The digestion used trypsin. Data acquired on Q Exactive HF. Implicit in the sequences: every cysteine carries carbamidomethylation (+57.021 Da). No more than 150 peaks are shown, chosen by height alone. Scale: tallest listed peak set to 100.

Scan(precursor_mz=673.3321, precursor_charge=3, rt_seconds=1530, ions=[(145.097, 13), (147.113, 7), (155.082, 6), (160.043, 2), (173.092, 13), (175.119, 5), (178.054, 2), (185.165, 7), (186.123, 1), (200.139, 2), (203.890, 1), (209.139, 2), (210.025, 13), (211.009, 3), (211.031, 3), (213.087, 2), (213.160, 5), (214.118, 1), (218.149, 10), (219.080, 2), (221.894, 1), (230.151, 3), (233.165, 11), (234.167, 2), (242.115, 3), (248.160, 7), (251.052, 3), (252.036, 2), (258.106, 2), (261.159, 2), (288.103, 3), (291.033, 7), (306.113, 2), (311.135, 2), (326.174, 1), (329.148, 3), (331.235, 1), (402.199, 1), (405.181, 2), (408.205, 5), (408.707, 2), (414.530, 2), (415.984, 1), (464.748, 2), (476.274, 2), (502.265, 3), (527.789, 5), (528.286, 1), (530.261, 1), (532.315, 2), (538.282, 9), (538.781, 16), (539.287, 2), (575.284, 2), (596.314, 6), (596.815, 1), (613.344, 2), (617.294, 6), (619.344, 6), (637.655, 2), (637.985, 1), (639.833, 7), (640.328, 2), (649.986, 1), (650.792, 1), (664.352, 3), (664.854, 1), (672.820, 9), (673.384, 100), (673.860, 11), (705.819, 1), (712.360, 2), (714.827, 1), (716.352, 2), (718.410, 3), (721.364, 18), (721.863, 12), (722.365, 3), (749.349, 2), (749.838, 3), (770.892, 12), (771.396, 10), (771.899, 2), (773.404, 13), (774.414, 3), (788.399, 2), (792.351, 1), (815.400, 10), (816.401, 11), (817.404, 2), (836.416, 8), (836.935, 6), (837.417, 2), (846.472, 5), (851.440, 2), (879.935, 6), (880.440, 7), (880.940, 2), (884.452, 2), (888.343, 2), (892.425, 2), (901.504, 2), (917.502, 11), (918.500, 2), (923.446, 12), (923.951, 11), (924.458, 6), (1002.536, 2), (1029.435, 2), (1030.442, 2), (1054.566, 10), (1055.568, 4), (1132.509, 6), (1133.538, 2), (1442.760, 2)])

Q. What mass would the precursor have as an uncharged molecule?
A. The m/z less the proton mass (1.00728), all multiplied by 3, is 2016.974 Da.

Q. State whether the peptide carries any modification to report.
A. No modifications to list.

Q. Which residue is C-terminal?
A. Lysine, K.

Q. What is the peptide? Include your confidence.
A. ATSSMVYSHHAQVSNSIAK (confidence 0.99)

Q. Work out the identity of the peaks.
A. 721.36: y13^2+ | 145.10: a2 | 173.09: b2 | 923.45: y17^2+ | 721.86: y13^2+ iso1 | 770.89: y14^2+ | 917.50: y9 | 923.95: y17^2+ iso1 | 218.15: y2 | 1054.57: y10 | 771.40: y14^2+ iso1 | 836.42: y15^2+ | 147.11: y1 | 880.44: y16^2+ iso1 | 639.83: y12^2+ | 879.94: y16^2+ | 619.34: y6 | 155.08: b2-H2O | 924.46: y17^2+ iso2 | 596.31: y11^2+ | 846.47: y8 | 527.79: y10^2+ | 1055.57: y10 iso1 | 722.37: y13^2+ iso2 | 329.15: b4-H2O | 718.41: y7 | 288.10: internal SSM-H2O | 242.12: b3-H2O | 405.18: internal SSMV | 306.11: internal SSM | 918.50: y9 iso1 | 771.90: y14^2+ iso2 | 532.32: y5 | 712.36: y13-H2O^2+ | 219.08: internal SM | 880.94: y16^2+ iso2 | 892.43: b17-NH3^2+ | 200.14: y2-H2O | 650.79: b12^2+ | 596.82: y11^2+ iso1 | 331.24: y3 | 792.35: b15-NH3^2+ | 528.29: y10^2+ iso1 | 402.20: internal SNSI

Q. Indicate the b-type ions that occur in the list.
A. b2 and b12.

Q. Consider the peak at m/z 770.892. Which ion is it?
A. mz=770.892; ion=y14^2+; description=the last 14 residues (VYSHHAQVSNSIAK), charge 2+